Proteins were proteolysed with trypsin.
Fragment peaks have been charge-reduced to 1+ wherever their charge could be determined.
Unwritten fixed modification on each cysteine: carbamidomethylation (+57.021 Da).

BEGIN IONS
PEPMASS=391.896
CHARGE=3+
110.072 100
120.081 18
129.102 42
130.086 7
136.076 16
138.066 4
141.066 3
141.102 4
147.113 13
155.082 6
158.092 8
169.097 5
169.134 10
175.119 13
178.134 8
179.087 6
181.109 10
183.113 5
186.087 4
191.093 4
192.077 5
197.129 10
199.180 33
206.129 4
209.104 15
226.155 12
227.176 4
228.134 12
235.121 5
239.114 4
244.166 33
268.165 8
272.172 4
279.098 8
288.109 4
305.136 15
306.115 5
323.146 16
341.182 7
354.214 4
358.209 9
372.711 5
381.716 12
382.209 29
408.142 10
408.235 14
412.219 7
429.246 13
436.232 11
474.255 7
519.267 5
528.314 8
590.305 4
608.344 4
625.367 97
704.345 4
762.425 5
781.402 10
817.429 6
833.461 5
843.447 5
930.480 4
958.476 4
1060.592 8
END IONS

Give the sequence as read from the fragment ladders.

The neutral mass is 1172.666 Da for the 3+ precursor at m/z 391.896.

y series, C-terminal residue first, counted from water plus a proton (19.018):
y1 147.113: +128.095 = K
y2 244.166: +97.053 = P
y3 358.209: +114.043 = N
y4 429.246: +71.037 = A
y5 528.314: +99.068 = V
y6 625.367: +97.053 = P
y7 762.425: +137.058 = H
y8 833.461: +71.036 = A
y10 1060.592: +227.131 = a mass that would fit A + R, or L/I + N, or Q + V
Intact peptide (MH+) less the final y ion: 113.08 = L/I

So far the sequence reads L[227.131]AHPVANPK, with masses in place of the unread parts. L = Leu or Ile.

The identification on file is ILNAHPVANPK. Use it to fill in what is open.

LN accounts for the 227.131 gap (calc. 227.127).
Total: 1172.667 Da calculated, 1172.666 Da from the precursor.

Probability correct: 99%
Marked peaks: 147.113 (y1), 244.166 (y2), 358.209 (y3), 429.246 (y4), 528.314 (y5), 625.367 (y6), 762.425 (y7), 381.716 (y7(2+)), 833.461 (y8), 474.255 (y9(2+)), 1060.592 (y10), 227.176 (b2), 129.102 (y1-18), 130.086 (y1-17), 226.155 (y2-18), 341.182 (y3-17), 412.219 (y4-17), 608.344 (y6-17), 930.480 (y9-17), 199.180 (a2), 158.092 (internal NA-28), 169.134 (internal PV-28), 181.109 (internal AH-28), 186.087 (internal NA), 197.129 (internal PV), 209.104 (internal AH), 228.134 (internal LN), 235.121 (internal HP), 268.165 (internal PVA), 323.146 (internal NAH), 382.209 (internal PVAN), 436.232 (internal LNAH), 110.072 (immonium H)